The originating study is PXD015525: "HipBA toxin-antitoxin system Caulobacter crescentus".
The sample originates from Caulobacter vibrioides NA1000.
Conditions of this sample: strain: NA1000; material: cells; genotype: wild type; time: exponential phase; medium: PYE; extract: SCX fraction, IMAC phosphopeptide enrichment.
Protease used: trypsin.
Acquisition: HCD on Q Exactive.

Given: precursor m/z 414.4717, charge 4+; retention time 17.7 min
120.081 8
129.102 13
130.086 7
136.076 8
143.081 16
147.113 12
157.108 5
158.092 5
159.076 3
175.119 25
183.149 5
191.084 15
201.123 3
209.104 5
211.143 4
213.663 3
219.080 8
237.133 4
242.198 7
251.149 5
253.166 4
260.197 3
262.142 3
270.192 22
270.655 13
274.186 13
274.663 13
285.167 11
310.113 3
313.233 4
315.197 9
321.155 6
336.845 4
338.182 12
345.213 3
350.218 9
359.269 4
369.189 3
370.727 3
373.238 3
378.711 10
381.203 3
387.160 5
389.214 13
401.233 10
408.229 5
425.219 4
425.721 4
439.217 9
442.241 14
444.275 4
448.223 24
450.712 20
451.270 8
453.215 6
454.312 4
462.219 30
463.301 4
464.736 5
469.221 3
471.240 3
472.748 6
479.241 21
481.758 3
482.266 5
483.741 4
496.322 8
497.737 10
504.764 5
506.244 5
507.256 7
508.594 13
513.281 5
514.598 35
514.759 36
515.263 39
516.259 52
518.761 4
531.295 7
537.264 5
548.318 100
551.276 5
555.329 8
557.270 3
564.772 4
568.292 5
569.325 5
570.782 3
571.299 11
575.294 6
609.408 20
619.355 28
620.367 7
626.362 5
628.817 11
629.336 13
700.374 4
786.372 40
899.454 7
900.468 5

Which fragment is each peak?
175.119 (y1), 338.182 (y2), 451.270 (y3), 548.318 (y4), 274.663 (y4 2+), 619.355 (y5), 378.711 (y6 2+), 464.736 (y8 2+), 515.263 (y9 2+), 514.598 (y14 3+), 555.329 (b5), 626.362 (b6), 899.454 (b9), 518.761 (b10 2+), 157.108 (y1-H2O), 158.092 (y1-NH3), 321.155 (y2-NH3), 531.295 (y4-NH3), 310.113 (internal-GDH), 442.241 (internal-GRLD), 136.076 (Imm-Y)

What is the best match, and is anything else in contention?
IGRLDATGDHAPLYR (high, 98%)

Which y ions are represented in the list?
y1, y2, y3, y4, y5, y6, y8, y9 and y14.

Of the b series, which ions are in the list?
b5, b6, b9 and b10.

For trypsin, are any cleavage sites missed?
The sequence shows 1: after R3.

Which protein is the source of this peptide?
GntR-family transcriptional regulator (CCNA_00454, A0A0H3C5X5), residues 30 to 44.